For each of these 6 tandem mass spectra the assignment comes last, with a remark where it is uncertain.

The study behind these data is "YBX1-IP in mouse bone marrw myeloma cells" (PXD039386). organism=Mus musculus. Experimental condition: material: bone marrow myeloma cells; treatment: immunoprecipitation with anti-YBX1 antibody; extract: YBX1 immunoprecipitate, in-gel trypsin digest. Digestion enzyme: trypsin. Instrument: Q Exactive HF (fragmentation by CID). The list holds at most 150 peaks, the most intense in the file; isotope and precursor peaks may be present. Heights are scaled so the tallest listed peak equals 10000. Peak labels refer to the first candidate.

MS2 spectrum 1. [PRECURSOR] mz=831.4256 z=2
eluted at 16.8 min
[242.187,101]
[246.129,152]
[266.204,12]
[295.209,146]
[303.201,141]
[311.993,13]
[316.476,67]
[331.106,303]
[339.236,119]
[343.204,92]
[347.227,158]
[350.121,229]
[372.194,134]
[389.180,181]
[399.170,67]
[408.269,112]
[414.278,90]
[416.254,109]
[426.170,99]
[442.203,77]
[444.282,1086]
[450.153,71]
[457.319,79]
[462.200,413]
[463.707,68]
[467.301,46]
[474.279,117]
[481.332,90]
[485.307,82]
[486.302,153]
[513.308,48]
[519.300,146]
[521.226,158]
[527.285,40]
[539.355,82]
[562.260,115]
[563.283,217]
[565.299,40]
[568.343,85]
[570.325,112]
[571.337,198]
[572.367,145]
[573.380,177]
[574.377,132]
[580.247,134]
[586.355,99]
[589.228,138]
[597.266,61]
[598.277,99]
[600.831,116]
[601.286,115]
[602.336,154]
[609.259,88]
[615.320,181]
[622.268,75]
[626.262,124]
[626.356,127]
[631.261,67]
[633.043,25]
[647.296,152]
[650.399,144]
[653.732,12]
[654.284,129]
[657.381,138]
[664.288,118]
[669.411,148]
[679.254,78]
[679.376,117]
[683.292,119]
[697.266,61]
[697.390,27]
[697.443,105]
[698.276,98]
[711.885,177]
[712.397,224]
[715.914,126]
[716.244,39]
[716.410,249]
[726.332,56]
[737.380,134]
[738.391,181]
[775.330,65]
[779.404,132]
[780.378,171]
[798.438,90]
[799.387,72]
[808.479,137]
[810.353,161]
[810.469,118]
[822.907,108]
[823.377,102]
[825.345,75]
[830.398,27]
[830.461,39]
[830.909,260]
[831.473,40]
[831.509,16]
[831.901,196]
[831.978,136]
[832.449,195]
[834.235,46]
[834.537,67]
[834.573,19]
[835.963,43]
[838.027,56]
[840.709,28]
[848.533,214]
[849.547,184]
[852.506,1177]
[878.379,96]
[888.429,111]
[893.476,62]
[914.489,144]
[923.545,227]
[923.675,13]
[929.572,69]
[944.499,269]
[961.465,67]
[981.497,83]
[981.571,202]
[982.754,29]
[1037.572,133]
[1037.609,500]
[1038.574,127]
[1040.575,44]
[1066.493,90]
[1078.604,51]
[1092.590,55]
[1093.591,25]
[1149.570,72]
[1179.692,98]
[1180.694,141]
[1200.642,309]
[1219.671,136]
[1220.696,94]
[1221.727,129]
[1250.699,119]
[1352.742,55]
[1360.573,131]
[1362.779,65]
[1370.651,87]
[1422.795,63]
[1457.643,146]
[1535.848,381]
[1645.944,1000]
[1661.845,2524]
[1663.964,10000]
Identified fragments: 416.254 [y3 +QIR], 513.308 [y4 +P], 570.325 [y5 +G], 852.506 [y7 +PK(cam)], 923.545 [y8 +A], 1037.572 [y10 +GG], 519.300 [y10^2], 1200.642 [y11 +Y], 600.831 [y11^2], 657.381 [y12^2 +I], 737.380 [y13^2 +C(cam)], 462.200 [b4], 810.353 [b8], 779.404 [y14-NH3^2], 331.106 [b3-H2O], 664.288 [b6-H2O], 822.907 [precursor-NH3^2], 1661.845 [precursor], 1038.574 [y10 13C]
Sequences that fit: {"STC(cam)IYGGAPK(cam)GPQIR": 0.35}

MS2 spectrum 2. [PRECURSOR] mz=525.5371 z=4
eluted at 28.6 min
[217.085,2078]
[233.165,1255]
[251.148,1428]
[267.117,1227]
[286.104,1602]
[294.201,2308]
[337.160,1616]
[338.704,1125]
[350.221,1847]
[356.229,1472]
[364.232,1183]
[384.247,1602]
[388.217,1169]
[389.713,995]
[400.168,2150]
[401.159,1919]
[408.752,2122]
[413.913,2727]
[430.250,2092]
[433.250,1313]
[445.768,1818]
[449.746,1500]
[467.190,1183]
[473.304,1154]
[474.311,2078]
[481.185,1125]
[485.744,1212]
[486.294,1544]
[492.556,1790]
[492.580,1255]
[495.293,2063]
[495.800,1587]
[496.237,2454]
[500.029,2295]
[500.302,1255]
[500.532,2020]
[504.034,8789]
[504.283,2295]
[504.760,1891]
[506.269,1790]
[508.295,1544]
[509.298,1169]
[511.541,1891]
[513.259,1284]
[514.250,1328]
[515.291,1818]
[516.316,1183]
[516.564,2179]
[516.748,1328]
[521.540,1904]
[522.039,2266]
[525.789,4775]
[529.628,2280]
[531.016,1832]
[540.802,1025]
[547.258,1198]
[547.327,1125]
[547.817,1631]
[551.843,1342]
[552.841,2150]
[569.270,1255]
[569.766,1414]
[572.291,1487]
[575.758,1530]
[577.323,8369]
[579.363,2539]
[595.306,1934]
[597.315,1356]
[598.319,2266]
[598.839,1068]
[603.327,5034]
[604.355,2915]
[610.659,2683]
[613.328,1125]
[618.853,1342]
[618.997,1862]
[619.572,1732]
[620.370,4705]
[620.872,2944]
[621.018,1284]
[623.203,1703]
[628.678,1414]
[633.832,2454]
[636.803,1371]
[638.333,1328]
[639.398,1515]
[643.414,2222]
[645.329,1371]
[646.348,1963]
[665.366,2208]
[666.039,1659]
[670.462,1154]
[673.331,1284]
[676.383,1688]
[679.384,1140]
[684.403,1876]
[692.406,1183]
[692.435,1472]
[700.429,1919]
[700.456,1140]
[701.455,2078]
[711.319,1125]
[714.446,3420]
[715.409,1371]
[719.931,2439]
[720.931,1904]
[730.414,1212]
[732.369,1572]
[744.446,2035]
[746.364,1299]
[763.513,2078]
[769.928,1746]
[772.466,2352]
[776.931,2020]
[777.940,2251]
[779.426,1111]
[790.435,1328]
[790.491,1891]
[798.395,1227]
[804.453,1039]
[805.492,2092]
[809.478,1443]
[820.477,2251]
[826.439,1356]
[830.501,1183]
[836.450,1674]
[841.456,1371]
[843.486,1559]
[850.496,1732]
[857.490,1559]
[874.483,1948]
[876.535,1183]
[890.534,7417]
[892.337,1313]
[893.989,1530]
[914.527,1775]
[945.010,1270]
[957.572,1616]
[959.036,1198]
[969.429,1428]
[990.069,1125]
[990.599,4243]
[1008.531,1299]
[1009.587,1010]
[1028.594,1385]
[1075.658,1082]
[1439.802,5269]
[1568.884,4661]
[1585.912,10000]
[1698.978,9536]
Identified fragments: 577.323 [y4], 676.383 [y5 +V], 338.704 [y5^2], 890.534 [y7 +TI], 445.768 [y7^2], 495.293 [y8^2 +V], 551.843 [y9^2 +I], 620.370 [y10^2 +H], 413.913 [y10^3], 684.403 [y11^2 +Q], 719.931 [y12^2 +A], 1585.912 [y13 +F], 1698.978 [y14 +L], 914.527 [y15^2 +E], 401.159 [b4], 514.250 [b5 +L], 732.369 [b7 +FA], 486.294 [y8-H2O^2], 1568.884 [y13-NH3], 496.237 [b5-H2O], 350.221 [int HIV], 645.329 [int PSELFA], 620.872 [y10^2 13C]
Sequences that fit: {"SPSELFAQHIVTIVH(cam)HVK": 0.35, "SPSELFAQHIVTIVHH(cam)VK": 0.35}
The doubt is over which residue is modified.

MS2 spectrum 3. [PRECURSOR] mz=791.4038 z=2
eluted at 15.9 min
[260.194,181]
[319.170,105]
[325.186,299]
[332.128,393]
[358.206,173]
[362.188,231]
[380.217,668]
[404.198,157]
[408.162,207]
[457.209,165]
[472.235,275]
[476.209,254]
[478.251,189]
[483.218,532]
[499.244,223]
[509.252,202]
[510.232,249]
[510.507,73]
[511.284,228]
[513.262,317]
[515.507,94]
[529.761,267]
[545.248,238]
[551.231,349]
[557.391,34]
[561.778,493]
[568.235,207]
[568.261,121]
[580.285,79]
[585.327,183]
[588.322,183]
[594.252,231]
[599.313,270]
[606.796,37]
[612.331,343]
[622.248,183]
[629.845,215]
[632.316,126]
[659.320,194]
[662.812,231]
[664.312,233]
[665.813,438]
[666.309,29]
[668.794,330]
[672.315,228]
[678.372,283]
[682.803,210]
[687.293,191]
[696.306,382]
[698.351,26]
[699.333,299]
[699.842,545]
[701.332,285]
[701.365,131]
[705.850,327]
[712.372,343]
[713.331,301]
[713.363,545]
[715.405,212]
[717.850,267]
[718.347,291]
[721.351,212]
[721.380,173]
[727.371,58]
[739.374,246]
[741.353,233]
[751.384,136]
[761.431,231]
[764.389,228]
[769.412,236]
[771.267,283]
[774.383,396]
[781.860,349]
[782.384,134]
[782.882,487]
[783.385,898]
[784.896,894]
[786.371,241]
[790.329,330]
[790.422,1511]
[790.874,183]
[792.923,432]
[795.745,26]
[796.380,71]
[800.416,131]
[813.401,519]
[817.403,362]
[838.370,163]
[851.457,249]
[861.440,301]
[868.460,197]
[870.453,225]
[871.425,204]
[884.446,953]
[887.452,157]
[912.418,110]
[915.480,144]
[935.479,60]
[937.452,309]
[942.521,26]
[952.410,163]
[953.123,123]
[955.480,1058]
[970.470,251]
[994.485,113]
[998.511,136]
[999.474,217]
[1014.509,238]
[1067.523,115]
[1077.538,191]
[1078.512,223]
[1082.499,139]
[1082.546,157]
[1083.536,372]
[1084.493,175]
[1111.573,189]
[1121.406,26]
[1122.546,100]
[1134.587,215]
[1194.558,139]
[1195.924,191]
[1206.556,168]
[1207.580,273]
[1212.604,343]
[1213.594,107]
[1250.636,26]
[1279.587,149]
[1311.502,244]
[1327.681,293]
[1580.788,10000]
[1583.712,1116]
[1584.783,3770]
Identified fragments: 712.372 [y6], 813.401 [y7 +T], 884.446 [y8 +A], 955.480 [y9 +A], 478.251 [y9^2], 1083.536 [y10 +Q], 1212.604 [y11 +E], 606.796 [y11^2], 699.333 [y13^2 +AN], 499.244 [b5], 698.351 [b7 +QA], 1078.512 [b11], 1207.580 [b12 +E], 718.347 [b14^2 +VE], 796.380 [y7-NH3], 1194.558 [y11-H2O], 751.384 [b8-H2O], 782.384 [precursor-H2O^2], 782.882 [precursor-NH3^2], 783.385 [precursor-NH3^2 13C]
Sequences that fit: {"ALANEQAATAHEVEK": 0.85}
Backbone bonds with an ion: 10 of 14 | Protein's organism: Mus musculus | Specificity: one end was not made by the enzyme

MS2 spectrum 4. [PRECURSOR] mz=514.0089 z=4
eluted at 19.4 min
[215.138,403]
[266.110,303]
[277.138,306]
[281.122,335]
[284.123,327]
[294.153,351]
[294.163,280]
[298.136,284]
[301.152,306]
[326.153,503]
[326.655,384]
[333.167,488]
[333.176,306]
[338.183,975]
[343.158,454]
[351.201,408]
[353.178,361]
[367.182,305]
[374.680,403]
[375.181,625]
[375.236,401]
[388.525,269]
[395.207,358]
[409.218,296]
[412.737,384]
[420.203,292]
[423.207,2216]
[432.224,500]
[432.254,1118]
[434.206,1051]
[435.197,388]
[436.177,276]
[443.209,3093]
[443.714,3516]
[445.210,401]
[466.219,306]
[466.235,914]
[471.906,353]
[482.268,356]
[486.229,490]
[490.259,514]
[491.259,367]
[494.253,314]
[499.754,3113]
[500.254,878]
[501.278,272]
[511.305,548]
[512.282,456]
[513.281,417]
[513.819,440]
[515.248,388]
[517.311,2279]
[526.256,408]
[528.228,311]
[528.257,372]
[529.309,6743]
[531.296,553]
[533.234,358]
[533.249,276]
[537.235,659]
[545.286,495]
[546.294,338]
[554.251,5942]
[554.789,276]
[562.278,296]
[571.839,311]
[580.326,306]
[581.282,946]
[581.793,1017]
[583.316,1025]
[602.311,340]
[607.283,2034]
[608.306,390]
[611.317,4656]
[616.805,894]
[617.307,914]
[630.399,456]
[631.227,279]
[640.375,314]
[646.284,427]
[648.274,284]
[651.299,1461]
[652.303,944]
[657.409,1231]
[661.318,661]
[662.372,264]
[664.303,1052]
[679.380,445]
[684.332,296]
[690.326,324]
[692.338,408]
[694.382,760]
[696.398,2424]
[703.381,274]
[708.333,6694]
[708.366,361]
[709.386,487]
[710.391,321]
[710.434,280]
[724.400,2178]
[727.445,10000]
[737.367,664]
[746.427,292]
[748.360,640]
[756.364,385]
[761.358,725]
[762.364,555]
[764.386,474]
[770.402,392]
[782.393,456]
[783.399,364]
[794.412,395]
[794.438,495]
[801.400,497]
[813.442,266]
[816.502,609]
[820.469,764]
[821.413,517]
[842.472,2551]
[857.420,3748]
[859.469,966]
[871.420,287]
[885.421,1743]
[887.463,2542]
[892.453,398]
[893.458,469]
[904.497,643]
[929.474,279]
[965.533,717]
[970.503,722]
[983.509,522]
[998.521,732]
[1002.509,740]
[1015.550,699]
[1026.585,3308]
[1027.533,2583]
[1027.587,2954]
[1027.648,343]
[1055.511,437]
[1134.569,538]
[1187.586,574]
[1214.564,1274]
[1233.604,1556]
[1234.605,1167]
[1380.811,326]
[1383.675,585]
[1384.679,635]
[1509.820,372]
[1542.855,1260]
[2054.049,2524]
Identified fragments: 338.183 [y2 +YR], 409.218 [y3 +A], 607.283 [y5 +DT(-h2o)], 708.333 [y6 +T], 821.413 [y7 +I], 892.453 [y8 +A], 1055.511 [y9 +Y], 528.257 [y9^2], 294.163 [b2 +RH], 423.207 [b3 +E], 554.251 [b4 +M], 651.299 [b5 +P], 326.153 [b5^2], 748.360 [b6 +P], 374.680 [b6^2], 885.421 [b7 +H], 443.209 [b7^2], 499.754 [b8^2 +I], 581.282 [b9^2 +Y], 616.805 [b10^2 +A], 690.326 [y6-H2O], 1384.679 [y12-H2O], 871.420 [y15-H2O^2], 277.138 [b2-NH3], 434.206 [b7-H2O^2], 1214.564 [b10-H2O], 395.207 [a3], 526.256 [a4], 857.420 [a7], 326.655 [b5^2 13C], 500.254 [b8^2 13C], 617.307 [b10^2 13C], 652.303 [b5 13C]
Sequences that fit: {"RHEMPPHIYAITDT(-h2o)AYR": 0.50, "RHEMPPHIYAITD(-h2o)TAYR": 0.35, "RHEMPPHIYAIT(-h2o)DTAYR": 0.05}
The doubt is over which residue is modified.
Protein's organism: Mus musculus

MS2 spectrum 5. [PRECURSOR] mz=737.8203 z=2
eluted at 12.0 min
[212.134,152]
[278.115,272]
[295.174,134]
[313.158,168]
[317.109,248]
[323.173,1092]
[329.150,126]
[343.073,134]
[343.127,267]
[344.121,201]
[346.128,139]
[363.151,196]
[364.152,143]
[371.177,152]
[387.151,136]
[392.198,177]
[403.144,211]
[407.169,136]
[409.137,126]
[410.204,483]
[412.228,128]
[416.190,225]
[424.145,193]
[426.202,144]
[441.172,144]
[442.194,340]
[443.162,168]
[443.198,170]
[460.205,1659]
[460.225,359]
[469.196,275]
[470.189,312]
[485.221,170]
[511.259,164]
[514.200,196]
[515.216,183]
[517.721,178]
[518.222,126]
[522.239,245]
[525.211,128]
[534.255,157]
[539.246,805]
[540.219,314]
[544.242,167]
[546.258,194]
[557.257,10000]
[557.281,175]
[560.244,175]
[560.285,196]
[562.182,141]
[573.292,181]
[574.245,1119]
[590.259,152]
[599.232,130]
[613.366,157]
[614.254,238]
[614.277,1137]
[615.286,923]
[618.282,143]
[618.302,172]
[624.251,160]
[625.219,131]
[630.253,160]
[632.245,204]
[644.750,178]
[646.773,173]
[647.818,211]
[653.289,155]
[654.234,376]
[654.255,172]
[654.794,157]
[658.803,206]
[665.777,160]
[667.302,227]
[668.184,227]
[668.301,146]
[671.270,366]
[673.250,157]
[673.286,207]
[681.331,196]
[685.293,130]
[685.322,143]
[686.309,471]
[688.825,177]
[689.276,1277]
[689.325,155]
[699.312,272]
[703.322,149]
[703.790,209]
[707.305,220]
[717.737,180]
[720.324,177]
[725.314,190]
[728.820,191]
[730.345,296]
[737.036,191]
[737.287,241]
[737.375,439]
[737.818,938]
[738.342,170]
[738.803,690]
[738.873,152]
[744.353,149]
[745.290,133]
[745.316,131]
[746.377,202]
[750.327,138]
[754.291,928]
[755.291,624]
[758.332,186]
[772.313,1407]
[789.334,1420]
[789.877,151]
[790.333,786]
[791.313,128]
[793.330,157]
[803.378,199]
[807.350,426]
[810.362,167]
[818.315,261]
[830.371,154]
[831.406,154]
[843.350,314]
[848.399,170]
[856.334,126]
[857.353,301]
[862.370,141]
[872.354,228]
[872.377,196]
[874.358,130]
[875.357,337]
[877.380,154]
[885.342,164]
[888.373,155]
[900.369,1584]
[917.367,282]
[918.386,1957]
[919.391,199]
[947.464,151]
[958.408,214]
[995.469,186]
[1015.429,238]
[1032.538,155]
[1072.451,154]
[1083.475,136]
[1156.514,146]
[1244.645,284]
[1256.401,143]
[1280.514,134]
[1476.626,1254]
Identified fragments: 363.151 [y3 +QSE], 557.257 [y5 +PP], 685.322 [y6 +Q], 460.205 [b4], 574.245 [b5 +N], 689.276 [b6 +D], 918.386 [b8 +TQ], 1015.429 [b9 +P], 346.128 [y3-NH3], 539.246 [y5-H2O], 667.302 [y6-H2O], 343.127 [b3-H2O], 442.194 [b4-H2O], 671.270 [b6-H2O], 772.313 [b7-H2O], 900.369 [b8-H2O], 728.820 [precursor-H2O^2], 737.818 [precursor^2], 323.173 [int QPP], 410.204 [int PPQS], 443.198 [b4-H2O 13C], 668.301 [y6-H2O 13C], 919.391 [b8 13C]
Sequences that fit: {"(cam)-TSDVNDTQPPQSE": 0.60, "TSD(cam)VNDTQPPQSE": 0.10}
The doubt is over which residue is modified.

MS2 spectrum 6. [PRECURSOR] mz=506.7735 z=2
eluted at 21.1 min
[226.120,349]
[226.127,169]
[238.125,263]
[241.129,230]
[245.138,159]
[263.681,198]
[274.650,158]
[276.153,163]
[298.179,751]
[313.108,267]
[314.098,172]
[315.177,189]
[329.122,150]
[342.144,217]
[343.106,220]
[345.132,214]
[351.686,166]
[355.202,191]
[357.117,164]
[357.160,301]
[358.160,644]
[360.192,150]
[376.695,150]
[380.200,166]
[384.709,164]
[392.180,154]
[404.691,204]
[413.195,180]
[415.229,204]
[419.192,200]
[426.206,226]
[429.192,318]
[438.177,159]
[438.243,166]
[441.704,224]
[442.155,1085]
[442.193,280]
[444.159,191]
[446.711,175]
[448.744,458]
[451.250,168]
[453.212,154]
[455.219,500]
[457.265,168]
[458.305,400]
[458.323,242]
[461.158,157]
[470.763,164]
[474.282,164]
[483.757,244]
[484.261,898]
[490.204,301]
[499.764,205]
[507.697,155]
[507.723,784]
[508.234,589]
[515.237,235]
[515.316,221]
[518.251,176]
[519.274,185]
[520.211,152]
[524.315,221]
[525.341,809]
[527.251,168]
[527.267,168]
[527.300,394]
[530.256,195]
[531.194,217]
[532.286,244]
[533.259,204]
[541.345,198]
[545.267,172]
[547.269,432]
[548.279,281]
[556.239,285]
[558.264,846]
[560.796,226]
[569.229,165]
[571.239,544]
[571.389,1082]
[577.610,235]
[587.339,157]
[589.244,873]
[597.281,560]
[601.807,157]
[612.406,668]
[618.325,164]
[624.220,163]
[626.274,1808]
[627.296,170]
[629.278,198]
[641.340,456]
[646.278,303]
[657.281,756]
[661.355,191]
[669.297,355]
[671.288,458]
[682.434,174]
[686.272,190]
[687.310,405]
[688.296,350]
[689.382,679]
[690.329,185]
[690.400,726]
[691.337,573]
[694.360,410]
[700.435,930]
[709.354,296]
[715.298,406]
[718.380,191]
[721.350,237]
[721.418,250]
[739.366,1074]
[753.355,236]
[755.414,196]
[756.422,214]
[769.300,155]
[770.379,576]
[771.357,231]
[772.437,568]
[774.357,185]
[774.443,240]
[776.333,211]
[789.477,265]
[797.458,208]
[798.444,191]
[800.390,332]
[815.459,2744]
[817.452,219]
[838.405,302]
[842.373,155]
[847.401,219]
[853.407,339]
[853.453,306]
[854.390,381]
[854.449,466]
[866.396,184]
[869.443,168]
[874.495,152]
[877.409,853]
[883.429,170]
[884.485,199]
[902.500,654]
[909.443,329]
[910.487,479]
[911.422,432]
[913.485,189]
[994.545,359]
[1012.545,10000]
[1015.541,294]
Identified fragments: 458.305 [y4], 571.389 [y5 +L], 700.435 [y6 +E], 815.459 [y7 +D], 884.485 [y8 +S(-h2o)], 313.108 [b3 +QS(-h2o)D], 442.155 [b4 +E], 626.274 [b6 +LA], 739.366 [b7 +L], 682.434 [y6-H2O], 797.458 [y7-H2O], 798.444 [y7-NH3], 721.350 [b7-H2O], 1012.545 [precursor]
Sequences that fit: {"QS(-h2o)DELALVR": 0.80}